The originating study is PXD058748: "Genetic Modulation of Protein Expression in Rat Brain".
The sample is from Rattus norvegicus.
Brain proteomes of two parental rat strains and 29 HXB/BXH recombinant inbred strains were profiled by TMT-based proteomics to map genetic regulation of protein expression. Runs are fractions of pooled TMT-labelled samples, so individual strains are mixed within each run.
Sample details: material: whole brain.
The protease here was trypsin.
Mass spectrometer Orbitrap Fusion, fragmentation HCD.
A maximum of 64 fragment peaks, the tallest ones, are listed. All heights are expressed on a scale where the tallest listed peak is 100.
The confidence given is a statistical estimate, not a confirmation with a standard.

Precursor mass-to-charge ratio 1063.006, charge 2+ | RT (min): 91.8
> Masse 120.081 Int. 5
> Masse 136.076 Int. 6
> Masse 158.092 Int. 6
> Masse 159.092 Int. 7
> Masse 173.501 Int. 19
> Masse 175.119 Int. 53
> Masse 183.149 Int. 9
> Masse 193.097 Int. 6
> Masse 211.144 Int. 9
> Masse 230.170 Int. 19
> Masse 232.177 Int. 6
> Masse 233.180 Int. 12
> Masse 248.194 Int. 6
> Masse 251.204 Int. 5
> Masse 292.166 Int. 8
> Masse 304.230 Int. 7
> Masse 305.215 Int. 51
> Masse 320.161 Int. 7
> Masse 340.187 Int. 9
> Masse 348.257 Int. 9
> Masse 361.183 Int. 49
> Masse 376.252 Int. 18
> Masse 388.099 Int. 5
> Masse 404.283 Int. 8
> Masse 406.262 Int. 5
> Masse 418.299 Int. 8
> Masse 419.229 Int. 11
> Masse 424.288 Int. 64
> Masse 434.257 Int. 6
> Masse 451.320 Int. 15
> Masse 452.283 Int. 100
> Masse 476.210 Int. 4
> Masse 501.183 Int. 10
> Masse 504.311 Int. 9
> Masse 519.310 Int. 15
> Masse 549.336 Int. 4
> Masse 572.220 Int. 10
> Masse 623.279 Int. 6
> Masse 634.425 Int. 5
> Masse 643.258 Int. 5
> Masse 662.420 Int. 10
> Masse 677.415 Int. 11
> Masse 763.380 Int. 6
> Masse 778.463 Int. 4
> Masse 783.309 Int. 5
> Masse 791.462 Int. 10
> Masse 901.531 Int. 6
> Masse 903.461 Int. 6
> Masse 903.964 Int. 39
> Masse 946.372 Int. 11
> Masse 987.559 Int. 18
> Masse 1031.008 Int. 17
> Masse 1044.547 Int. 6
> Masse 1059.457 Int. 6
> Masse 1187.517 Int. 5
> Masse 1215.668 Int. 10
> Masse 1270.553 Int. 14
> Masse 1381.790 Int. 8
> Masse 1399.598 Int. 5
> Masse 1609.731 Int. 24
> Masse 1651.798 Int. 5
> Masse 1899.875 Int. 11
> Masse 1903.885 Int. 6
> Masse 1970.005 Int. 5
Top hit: (tmtpro)-FPLEM(ox)QIYC(cam)FDADR
Confidence in the match: almost certain, 99%
PTMs: a TMTpro tag on the N-terminus, oxidation on M5 and carbamidomethylation on C9 | Molecular formula: C89[13C]7H142N20[15N]2O28S2 | Matched intensity: 56% | Bond coverage: 12 of 13 | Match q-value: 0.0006 | Protein: Receptor-type tyrosine-protein phosphatase zeta (Ptprz1, Q62656) | Protein positions: 149-162 | Taxon: Rattus norvegicus | Order not shown by the fragments: A12-D13
Ion assignments: 452.283: b(1), 424.288: a(1), 175.119: y(1), 305.215: whole tag, 361.183: y(3), 1609.731: y(13)-CH4SO, 1031.008: precursor-CH4SO(2+), 1270.553: y(10)-CH4SO, 946.372: y(7), 662.420: b(3), 791.462: b(4), 340.187: int. PLE, 211.144: int. PL, 183.149: int. PL-CO, 623.279: y(5), 1059.457: y(8), 158.092: y(1)-NH3, 136.076: Y immonium, 1187.517: y(9), 120.081: F immonium, 783.309: y(6), 634.425: a(3), 1399.598: y(11)-CH4SO, 476.210: y(4), 549.336: b(2)